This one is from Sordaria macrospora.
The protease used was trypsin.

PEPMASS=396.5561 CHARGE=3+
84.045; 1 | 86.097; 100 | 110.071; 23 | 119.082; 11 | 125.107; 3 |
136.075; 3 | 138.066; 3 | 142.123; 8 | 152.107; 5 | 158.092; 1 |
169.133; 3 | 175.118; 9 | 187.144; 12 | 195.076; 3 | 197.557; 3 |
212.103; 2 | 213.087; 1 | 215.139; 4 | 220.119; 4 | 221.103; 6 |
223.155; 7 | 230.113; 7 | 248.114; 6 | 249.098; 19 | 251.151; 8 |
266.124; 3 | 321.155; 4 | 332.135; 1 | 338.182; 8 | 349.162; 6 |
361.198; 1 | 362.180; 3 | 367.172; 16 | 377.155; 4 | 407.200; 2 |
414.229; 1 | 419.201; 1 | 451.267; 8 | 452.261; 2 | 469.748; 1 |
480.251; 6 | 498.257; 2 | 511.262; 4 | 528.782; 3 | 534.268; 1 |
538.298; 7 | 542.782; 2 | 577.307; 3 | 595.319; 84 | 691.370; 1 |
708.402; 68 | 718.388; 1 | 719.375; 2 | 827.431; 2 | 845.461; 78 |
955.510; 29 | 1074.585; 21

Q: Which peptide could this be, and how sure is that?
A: LTQHLGSLYR (99%)

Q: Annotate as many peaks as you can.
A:
175.118  y1 +R
338.182  y2 +Y
451.267  y3 +L
538.298  y4 +S
595.319  y5 +G
708.402  y6 +L
845.461  y7 +H
215.139  b2 +LT
480.251  b4 +QH
158.092  y1-NH3
321.155  y2-NH3
577.307  y5-H2O
691.370  y6-NH3
414.229  y7-H2O^2
955.510  y8-H2O
528.782  y9-H2O^2
187.144  a2
452.261  a4
212.103  int(TQ-H2O)
223.155  int(HL-CO)
230.113  int(TQ)
251.151  int(HL)
266.124  int(QH)
349.162  int(TQH-H2O)
367.172  int(TQH)
84.045  Imm-Q-NH3
86.097  Imm-L/I
110.071  Imm-H
136.075  Imm-Y

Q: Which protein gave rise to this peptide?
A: Vps41 beta-propeller domain-containing protein (SMACR_07507, A0A8S8ZB61), residues 104 to 113.

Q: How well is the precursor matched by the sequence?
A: Theory gives m/z 396.5559; the error is then +0.5 ppm.